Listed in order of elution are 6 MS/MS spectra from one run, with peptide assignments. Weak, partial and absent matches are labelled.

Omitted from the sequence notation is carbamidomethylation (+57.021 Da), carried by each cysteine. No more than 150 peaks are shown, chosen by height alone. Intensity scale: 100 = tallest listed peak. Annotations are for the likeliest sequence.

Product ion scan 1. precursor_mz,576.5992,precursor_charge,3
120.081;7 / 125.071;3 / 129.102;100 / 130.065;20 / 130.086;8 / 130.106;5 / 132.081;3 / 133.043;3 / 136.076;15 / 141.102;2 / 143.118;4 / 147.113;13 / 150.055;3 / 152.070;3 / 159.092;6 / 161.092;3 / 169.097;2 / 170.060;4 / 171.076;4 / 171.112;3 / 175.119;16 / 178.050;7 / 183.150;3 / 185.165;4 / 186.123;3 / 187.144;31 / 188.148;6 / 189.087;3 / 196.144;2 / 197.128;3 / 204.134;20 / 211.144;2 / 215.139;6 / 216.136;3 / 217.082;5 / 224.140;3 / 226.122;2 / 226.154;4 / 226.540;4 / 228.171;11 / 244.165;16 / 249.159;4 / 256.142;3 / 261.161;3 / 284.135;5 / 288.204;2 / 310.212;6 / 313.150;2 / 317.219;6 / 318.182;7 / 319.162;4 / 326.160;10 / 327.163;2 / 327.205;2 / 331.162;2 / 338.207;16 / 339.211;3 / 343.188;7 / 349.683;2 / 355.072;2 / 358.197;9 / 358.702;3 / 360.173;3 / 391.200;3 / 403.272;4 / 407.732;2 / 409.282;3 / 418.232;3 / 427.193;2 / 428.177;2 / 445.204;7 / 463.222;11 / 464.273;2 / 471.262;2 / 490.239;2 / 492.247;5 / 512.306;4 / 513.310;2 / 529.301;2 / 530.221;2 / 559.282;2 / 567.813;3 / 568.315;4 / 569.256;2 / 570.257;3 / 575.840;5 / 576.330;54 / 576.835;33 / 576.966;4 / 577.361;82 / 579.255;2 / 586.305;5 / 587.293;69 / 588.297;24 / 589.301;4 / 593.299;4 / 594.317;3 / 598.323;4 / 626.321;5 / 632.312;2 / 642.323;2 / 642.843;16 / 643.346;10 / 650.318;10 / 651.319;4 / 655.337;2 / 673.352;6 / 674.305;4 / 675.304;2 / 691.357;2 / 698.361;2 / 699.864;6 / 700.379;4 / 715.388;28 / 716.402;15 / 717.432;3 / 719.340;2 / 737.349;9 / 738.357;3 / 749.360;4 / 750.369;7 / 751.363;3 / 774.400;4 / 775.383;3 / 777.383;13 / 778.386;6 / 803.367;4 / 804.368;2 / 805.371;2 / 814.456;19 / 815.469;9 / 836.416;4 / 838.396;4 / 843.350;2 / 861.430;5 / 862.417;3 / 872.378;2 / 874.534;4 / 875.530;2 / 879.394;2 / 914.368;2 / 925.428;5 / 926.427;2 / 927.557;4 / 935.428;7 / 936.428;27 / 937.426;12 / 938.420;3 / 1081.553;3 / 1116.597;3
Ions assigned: no assignments
Candidate sequences: no peptide assigned

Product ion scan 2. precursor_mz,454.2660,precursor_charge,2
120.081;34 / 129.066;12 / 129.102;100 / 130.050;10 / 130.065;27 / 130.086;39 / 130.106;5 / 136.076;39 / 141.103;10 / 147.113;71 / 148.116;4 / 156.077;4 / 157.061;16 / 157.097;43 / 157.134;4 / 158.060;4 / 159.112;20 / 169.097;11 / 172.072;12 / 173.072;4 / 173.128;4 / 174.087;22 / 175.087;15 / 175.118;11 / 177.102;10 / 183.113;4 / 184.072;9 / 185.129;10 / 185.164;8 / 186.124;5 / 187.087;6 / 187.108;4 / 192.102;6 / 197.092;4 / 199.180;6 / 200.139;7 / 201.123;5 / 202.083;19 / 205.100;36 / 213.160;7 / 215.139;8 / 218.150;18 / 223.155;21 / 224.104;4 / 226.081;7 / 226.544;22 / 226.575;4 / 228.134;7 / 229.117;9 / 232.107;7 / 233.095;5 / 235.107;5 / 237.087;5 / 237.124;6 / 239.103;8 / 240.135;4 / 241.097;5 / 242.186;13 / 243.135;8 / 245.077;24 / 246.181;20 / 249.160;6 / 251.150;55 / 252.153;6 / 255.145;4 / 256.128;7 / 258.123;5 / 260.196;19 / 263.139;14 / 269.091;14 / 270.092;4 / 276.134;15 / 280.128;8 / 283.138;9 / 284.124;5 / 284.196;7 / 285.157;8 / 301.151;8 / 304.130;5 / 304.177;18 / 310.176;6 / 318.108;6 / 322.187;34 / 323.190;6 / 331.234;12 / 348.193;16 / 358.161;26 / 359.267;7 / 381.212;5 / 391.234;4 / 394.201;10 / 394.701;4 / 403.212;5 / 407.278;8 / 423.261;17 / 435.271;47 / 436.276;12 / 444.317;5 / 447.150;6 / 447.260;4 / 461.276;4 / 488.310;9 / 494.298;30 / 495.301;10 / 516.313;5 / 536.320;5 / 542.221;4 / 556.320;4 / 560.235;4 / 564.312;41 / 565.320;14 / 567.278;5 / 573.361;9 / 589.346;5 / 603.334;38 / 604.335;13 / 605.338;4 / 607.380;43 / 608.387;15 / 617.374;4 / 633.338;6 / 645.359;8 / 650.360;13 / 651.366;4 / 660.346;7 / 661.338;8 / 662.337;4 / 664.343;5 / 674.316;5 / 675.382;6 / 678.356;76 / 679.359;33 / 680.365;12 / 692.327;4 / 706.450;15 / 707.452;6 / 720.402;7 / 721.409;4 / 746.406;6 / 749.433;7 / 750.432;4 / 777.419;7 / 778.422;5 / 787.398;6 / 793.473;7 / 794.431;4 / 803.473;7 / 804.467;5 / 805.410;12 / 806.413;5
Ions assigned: 129.102 = y1-H2O, 130.086 = y1-NH3, 136.076 = immonium Y, 147.113 = y1, 148.116 = y1 iso1, 174.087 = a2, 184.072 = b2-H2O, 202.083 = b2, 242.186 = y2-H2O, 260.196 = y2, 283.138 = b3-H2O, 284.124 = b3-NH3, 284.196 = internal-VIA, 301.151 = b3, 348.193 = internal-IAY, 423.261 = y3, 447.260 = internal-VIAY, 461.276 = internal-IAYL, 494.298 = y4, 495.301 = y4 iso1, 607.380 = y5, 608.387 = y5 iso1, 706.450 = y6, 707.452 = y6 iso1
Candidate sequences:
* NSVIAYLK - confident, 98%

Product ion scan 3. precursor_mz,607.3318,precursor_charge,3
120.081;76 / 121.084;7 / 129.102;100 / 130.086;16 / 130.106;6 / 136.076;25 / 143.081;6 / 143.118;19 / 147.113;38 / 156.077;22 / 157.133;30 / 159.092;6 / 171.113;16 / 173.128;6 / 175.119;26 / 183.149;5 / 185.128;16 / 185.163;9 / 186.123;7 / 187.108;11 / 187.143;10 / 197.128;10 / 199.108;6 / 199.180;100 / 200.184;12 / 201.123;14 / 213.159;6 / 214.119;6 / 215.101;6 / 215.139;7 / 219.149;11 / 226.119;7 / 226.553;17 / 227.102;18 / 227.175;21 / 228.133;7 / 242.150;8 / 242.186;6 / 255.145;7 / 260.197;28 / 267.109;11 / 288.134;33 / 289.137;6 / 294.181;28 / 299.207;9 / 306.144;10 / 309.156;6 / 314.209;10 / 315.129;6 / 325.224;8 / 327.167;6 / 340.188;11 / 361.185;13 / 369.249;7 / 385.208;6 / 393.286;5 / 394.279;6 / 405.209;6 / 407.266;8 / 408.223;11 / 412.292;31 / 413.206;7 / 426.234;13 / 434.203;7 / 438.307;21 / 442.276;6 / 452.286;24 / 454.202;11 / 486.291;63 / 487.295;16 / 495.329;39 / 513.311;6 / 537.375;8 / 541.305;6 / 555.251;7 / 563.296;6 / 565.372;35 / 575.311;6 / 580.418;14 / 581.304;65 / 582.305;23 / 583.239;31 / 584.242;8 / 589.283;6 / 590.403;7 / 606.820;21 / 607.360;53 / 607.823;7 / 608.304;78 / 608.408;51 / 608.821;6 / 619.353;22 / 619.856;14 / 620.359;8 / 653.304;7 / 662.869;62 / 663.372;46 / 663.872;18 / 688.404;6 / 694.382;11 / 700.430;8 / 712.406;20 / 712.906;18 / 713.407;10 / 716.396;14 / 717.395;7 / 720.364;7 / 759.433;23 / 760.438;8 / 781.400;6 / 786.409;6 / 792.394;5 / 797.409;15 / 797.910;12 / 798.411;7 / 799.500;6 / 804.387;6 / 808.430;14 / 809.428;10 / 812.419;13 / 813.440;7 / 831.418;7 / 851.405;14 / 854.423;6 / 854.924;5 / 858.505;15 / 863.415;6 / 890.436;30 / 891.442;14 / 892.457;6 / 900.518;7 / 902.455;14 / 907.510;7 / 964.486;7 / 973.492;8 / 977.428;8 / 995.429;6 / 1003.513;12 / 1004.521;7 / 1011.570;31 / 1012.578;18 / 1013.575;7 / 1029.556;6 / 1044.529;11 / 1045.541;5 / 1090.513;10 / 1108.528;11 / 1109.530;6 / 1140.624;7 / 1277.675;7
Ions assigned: no assignments
Candidate sequences: unknown

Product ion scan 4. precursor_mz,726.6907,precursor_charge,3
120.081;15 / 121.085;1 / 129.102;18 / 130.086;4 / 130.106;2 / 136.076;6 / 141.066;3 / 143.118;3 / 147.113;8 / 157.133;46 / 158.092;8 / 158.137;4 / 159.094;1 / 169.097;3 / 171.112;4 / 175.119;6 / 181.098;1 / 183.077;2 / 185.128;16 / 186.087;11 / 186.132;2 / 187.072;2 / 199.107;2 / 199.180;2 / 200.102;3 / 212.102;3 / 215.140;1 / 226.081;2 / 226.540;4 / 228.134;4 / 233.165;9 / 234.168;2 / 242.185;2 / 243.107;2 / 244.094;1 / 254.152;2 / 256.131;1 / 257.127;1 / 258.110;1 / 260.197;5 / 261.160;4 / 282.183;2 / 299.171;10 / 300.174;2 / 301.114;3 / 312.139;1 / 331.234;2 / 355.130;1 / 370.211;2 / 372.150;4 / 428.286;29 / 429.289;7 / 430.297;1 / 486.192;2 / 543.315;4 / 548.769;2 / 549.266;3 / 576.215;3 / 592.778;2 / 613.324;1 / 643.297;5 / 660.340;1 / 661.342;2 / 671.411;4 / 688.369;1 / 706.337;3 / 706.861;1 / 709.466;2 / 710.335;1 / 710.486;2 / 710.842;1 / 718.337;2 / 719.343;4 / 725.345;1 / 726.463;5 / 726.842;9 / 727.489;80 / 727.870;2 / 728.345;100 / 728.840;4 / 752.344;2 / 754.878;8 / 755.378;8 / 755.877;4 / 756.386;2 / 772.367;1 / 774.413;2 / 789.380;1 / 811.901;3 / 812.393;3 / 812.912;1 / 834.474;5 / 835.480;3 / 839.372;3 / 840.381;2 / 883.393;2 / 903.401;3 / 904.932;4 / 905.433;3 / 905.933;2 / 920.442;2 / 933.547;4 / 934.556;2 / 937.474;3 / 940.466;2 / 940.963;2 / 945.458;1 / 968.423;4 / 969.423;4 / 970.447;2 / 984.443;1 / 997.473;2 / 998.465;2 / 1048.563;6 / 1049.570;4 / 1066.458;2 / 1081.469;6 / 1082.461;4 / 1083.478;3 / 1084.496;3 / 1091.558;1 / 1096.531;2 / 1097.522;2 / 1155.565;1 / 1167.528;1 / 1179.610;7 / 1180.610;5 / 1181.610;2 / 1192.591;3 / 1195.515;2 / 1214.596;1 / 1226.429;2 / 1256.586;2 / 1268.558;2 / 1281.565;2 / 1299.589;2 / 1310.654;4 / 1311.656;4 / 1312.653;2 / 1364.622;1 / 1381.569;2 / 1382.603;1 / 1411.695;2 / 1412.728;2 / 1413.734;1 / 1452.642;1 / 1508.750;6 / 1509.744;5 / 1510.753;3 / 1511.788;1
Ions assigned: no assignments
Candidate sequences: no confident match

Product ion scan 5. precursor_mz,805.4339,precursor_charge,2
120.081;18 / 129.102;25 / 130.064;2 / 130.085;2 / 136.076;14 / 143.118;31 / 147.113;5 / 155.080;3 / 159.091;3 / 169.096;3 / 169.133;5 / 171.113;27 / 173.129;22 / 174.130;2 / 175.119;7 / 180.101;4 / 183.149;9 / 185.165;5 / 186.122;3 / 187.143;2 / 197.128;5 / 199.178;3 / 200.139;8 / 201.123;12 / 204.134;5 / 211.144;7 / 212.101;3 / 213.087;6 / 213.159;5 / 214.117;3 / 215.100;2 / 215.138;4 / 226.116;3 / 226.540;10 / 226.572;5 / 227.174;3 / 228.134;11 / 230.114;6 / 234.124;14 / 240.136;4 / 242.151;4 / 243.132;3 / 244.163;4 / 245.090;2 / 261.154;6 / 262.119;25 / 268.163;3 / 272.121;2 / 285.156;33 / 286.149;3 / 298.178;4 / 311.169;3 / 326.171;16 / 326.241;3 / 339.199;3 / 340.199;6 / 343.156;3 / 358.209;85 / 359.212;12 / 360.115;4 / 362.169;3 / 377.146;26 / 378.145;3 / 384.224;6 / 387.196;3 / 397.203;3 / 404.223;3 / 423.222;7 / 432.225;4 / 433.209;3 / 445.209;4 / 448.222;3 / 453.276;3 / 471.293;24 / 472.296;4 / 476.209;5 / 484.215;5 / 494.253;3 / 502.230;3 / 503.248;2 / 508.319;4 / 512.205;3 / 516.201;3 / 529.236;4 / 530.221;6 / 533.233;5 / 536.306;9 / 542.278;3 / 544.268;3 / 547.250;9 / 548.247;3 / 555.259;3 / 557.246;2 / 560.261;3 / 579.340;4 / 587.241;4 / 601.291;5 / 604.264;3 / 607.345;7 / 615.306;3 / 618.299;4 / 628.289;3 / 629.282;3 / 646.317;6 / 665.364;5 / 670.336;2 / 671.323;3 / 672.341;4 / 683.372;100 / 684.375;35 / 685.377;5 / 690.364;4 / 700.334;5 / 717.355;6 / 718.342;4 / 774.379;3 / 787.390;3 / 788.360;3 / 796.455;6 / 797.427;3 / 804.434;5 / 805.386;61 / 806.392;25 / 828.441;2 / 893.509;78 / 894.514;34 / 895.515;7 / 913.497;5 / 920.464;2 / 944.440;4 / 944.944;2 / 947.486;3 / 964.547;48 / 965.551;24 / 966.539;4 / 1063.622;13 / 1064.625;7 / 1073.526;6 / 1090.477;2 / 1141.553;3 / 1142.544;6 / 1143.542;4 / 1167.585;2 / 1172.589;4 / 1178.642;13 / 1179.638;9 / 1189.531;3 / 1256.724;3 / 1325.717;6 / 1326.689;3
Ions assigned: no assignments
Candidate sequences: none found

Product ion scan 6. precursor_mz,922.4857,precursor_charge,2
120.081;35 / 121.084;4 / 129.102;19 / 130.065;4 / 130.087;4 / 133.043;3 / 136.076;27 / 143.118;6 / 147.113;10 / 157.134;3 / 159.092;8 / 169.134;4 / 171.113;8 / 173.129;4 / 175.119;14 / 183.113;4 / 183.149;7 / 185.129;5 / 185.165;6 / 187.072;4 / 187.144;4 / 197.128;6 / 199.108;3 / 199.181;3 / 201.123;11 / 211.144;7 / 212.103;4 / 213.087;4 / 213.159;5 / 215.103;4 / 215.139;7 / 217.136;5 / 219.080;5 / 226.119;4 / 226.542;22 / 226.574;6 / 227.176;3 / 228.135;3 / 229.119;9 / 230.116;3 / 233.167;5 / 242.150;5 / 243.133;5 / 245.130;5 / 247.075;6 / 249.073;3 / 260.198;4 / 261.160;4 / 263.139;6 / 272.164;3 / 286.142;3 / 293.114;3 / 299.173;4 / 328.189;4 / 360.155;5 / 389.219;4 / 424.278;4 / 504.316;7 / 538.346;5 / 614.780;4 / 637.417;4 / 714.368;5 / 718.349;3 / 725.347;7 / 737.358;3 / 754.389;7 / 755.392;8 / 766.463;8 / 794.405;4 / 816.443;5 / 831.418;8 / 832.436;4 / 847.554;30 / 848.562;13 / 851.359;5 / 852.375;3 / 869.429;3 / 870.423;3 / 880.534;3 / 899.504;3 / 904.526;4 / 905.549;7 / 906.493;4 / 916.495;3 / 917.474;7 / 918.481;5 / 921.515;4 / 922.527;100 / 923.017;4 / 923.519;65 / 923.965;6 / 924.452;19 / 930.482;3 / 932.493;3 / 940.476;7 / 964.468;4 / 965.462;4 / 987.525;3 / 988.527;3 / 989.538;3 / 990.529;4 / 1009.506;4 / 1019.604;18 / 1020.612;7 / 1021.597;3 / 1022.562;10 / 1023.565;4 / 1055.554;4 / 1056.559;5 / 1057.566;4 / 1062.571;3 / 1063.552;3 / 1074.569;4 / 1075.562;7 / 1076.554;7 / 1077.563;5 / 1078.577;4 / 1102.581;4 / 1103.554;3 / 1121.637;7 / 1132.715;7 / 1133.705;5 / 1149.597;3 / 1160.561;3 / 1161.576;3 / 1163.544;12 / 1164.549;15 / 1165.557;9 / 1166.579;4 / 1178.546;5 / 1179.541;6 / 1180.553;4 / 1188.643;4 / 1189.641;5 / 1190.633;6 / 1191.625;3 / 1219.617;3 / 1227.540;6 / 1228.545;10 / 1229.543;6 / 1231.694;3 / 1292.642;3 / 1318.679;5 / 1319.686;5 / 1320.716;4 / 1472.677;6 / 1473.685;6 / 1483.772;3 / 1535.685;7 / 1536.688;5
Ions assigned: 120.081 = immonium F, 121.084 = immonium F iso1, 129.102 = y1-H2O, 130.087 = y1-NH3, 136.076 = immonium Y, 143.118 = a2, 147.113 = y1, 171.113 = b2, 260.198 = y2, 504.316 = y4, 990.529 = y8-H2O
Candidate sequences:
* IGIQFNYDLFEPFLK - doubtful, 15%
* IGLQFNYDLFEPFLK - doubtful, 15%
* something else - leaning, 70%
Mass alone cannot separate the I and L versions.

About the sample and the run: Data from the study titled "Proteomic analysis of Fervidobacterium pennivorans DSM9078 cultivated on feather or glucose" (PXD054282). Sample: Fervidobacterium pennivorans DSM 9078. Proteolysis: trypsin. These spectra were measured on Orbitrap Exploris 480.